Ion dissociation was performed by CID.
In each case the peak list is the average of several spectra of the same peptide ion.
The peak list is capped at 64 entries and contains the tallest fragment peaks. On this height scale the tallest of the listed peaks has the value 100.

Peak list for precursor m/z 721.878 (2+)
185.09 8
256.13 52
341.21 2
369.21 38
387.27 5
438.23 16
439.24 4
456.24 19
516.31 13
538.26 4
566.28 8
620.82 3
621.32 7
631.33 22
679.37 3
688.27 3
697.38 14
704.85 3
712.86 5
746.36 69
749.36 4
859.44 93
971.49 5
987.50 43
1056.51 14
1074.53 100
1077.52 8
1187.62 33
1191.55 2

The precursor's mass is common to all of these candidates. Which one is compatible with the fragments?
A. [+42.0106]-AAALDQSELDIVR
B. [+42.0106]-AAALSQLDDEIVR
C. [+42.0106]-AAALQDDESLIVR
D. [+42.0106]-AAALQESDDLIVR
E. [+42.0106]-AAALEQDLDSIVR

B
Matching b and y ions: 7 for A, 13 for B, 7 for C, 7 for D and 7 for E.

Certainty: very strong, 99%
Peak annotations: y3+ (387.27), y4+ (516.31), y5+ (631.33), y6+ (746.36), y7+ (859.44), y8+ (987.50), y9+ (1074.53), y10+ (1187.62), b2+ (185.09), b3+ (256.13), b4+ (369.21), b5+ (456.24), b7+ (697.38), y11-H2O++ (620.82), y11-NH3++ (621.32), b5-H2O+ (438.23), b6-H2O+ (566.28), b7-H2O+ (679.37), a4+ (341.21), precursor-H2O++ (712.86), b5-H2O+ isotope (439.24)